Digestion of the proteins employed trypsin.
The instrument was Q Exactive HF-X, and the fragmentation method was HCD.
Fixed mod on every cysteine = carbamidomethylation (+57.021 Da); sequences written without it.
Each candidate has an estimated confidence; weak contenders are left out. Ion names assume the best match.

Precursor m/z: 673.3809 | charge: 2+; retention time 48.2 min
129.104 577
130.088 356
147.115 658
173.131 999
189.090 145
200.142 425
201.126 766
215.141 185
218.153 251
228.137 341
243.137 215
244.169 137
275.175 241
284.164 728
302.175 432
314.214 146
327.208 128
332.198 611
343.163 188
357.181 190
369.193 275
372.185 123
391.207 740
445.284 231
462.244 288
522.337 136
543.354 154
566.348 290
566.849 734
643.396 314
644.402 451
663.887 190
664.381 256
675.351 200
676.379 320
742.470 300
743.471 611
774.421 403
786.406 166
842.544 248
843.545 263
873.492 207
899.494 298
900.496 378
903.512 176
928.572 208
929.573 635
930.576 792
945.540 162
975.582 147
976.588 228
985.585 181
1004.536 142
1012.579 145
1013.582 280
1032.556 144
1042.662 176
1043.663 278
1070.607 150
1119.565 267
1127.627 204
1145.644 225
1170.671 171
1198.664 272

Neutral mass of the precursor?
Multiplying (m/z − 1.00728) by 2 gives a neutral mass of 1344.747 Da.

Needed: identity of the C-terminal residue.
K (lysine).

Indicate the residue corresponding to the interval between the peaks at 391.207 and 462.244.
Peak-to-peak difference 71.037; matches alanine (A), residue mass 71.037.

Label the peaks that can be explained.
173.13 -> a2 | 201.13 -> b2 | 391.21 -> y3 | 147.12 -> y1 | 129.10 -> y1-H2O | 130.09 -> y1-NH3 | 676.38 -> y6 | 462.24 -> y4 | 664.38 -> p-H2O++ | 1145.64 -> y10 | 1127.63 -> y10-H2O | 357.18 -> internal LEN | 903.51 -> y8 | 314.21 -> b3 | 1032.56 -> y9 | 327.21 -> y3-CH4SO

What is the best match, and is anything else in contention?
TVLENITLAPM[Oxidation]K
Conf.: 0.99
Probable second peptide in the scan: NLDMVVANDISR (2+, m/z 673.85): 228.14 -> b2 | 675.35 -> y6 | 774.42 -> y7 | 873.49 -> y8 | 1004.54 -> y9 | 1119.57 -> y10